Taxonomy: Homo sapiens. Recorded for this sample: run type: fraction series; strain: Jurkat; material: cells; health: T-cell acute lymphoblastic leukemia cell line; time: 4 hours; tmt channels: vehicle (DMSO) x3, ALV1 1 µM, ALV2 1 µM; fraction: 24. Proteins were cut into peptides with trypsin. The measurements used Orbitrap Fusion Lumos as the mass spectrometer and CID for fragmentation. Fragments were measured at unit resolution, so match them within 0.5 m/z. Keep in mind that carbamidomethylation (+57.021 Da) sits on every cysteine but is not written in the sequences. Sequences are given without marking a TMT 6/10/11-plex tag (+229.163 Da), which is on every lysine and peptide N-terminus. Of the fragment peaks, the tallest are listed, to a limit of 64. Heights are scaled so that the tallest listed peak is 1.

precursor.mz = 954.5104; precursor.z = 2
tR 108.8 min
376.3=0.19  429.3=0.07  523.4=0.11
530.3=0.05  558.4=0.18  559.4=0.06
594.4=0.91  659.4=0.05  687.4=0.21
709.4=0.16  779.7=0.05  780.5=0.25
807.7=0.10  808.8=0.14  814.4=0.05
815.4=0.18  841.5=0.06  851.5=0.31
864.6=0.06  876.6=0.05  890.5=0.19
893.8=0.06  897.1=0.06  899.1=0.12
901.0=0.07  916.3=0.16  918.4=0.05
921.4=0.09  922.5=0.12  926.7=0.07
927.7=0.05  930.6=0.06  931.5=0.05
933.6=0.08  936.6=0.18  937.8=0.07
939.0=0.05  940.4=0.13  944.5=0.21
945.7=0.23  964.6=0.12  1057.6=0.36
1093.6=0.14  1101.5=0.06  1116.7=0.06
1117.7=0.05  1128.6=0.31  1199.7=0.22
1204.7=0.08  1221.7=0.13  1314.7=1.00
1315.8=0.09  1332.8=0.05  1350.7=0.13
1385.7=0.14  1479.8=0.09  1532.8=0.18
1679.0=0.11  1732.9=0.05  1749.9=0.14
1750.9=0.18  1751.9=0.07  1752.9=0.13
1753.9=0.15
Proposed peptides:
  AQQ(deam)EQELAADAFK (0.95)
Cleavages seen: 11 of 12 | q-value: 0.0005 | Taxon: Homo sapiens | Neutral mass: 1907.006 Da
Labelled peaks: 376.3: y1+, 523.4: y2+, 594.4: y3+, 709.4: y4+, 780.5: y5+, 851.5: y6+, 964.6: y7+, 1093.6: y8+, 1221.7: y9+, 1350.7: y10+, 1479.8: y11+, 429.3: b2+, 558.4: b3+, 687.4: b4+, 815.4: b5+, 944.5: b6+, 1057.6: b7+, 1128.6: b8+, 1199.7: b9+, 1314.7: b10+, 1385.7: b11+, 1532.8: b12+, 1204.7: y9-NH3+, 1332.8: y10-H2O+, 530.3: a3+, 659.4: a4+, 945.7: precursor-H2O++, 559.4: b3+ iso1, 1315.8: b10+ iso1